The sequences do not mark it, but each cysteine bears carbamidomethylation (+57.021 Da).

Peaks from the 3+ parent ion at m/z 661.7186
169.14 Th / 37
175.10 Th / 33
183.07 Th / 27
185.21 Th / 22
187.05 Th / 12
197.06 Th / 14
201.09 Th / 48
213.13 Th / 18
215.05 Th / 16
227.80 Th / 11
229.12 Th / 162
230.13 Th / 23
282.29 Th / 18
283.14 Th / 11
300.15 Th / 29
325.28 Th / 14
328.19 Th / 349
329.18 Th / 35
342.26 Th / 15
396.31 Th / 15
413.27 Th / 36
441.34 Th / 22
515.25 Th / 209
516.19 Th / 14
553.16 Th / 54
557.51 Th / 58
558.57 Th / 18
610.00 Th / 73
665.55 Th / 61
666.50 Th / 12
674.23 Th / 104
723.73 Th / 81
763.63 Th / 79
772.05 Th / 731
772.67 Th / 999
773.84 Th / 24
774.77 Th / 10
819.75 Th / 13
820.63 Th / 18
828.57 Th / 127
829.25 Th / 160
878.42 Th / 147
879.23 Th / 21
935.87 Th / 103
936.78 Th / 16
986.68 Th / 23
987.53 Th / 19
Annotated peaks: 175.10 y1, 201.09 a2, 229.12 b2, 300.15 a3, 328.19 b3, 413.27 a4, 441.34 b4, 515.25 y13+++, 557.51 y4, 558.57 y4 isotope, 610.00 y10++, 674.23 y11++, 723.73 y12++, 772.05 y13++, 828.57 y14++, 878.42 y15++, 935.87 y16++
Possible identities:
1) IDVLPVQGINVYDILRR - 0.99
Modifications: none
Precursor mass error: +1.3 ppm
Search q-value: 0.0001
Source protein: Large ribosomal subunit protein uL4 (rplD, A9W4Q2)
Position in protein: 172-188
Protein's organism: Methylorubrum extorquens
Observed mass: 1982.134 Da

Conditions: The biological material was derived from Methylorubrum extorquens PA1. Cleavage enzyme: trypsin. The instrument in this experiment was Orbitrap Fusion; ions were fragmented by HCD. Fragment masses are of low resolution, good to about 0.5 m/z.